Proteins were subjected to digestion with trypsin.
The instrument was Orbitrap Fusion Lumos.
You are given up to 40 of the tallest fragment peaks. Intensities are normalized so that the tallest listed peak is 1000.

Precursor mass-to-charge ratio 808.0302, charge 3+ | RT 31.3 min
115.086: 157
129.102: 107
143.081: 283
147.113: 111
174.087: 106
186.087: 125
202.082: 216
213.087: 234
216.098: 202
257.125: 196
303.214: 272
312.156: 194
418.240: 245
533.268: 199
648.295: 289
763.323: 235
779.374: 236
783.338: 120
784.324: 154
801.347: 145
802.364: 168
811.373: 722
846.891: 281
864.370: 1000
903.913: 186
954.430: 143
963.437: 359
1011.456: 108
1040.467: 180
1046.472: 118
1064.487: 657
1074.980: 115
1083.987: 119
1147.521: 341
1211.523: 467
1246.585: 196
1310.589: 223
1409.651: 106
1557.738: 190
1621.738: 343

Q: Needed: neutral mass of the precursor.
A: 2421.069 Da, which is the difference m/z − 1.00728 multiplied by 3.

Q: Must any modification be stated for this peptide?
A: Yes. Modification(s): oxidation on M14.

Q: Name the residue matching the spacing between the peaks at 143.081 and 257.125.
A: The interval measures 114.044 and matches asparagine (N), residue mass 114.043.

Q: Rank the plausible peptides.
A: AANSGNTNAPDVVM[+15.9949]TVTDDDDRK
Est. probability: 99%

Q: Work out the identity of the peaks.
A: 115.09: a2, 129.10: y1-H2O, 143.08: b2, 147.11: y1, 174.09: internal-NS-CO, 186.09: internal-AN, 202.08: internal-NS, 213.09: internal-PD, 216.10: internal-NT, 257.13: b3, 303.21: y2, 312.16: internal-PDV, 418.24: y3, 533.27: y4, 648.30: y5, 763.32: y6, 779.37: y14-CH4SO++, 783.34: b9-H2O, 784.32: b9-NH3, 801.35: b9, 811.37: y14++, 846.89: y15++, 864.37: y7, 903.91: y16++, 954.43: y17++, 963.44: y8, 1011.46: y18++, 1046.47: y9-H2O, 1064.49: y9, 1074.98: y20-NH3++, 1147.52: y10-CH4SO, 1211.52: y10, 1246.59: y11-CH4SO, 1310.59: y11, 1409.65: y12, 1557.74: y14-CH4SO, 1621.74: y14

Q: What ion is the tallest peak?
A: That's y7 at m/z 864.370, in other words the last 7 residues (TDDDDRK), charge 1+.

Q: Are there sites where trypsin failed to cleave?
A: 1 missed: after R22.

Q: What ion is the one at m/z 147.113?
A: That peak, m/z 147.113, is y1: the last residue (K), charge 1+.